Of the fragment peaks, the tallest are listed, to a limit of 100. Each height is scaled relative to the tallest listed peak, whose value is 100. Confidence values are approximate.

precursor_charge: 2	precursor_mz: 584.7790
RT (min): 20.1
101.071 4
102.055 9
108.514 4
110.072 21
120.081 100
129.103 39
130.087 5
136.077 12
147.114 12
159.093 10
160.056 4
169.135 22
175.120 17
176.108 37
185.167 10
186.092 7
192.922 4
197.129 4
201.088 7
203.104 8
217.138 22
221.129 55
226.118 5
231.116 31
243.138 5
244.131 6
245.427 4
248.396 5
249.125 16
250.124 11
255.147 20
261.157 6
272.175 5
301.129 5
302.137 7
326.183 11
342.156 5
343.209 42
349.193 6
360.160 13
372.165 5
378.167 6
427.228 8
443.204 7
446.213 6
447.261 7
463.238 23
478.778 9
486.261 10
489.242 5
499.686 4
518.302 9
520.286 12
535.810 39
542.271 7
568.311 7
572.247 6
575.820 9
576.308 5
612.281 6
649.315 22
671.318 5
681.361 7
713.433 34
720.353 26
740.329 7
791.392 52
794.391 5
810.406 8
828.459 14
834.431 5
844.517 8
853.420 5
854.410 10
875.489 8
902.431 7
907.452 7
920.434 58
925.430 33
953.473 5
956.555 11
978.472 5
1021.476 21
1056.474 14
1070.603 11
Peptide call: FTEAAWNVCK
Confidence: 0.99
Modified residues: none; Molecular formula: C53H77N13O15S; Calculated mass: 1167.5383 Da; Precursor error: +4.4 ppm; Protein: Dissimilatory sulfite reductase beta subunit (SAMN02745219_00873, A0A1M6DA33); Neutral mass: 1167.543 Da; Residues the ladder does not order: none
Interpreted peaks: 102.055 (Imm-E), 120.081 (Imm-F), 129.103 (y1-H2O), 130.087 (y1-NH3), 147.114 (y1), 159.093 (Imm-W), 201.088 (int EA), 221.129 (a2), 231.116 (b2-H2O), 249.125 (b2), 250.124 (y2), 301.129 (int WN), 302.137 (int TEA), 349.193 (y3), 360.160 (b3-H2O), 378.167 (b3), 443.204 (int AAWN), 446.213 (y4-NH3), 463.238 (y4), 649.315 (y5), 720.353 (y6), 791.392 (y7), 902.431 (y8-H2O), 920.434 (y8), 1021.476 (y9)

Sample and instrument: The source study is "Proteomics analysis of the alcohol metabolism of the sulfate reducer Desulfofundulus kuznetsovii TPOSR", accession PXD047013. Source species: Desulfofundulus sp. TPOSR. Sample details: strain: TPOSR (DSM 110707); genome: GCF_011393055.1; material: cells; treatment: lactate (20 mM) as electron donor; time: mid-exponential phase. The proteins had been digested by trypsin. The fragmentation method was HCD, and the measurements were made on Orbitrap Exploris 480.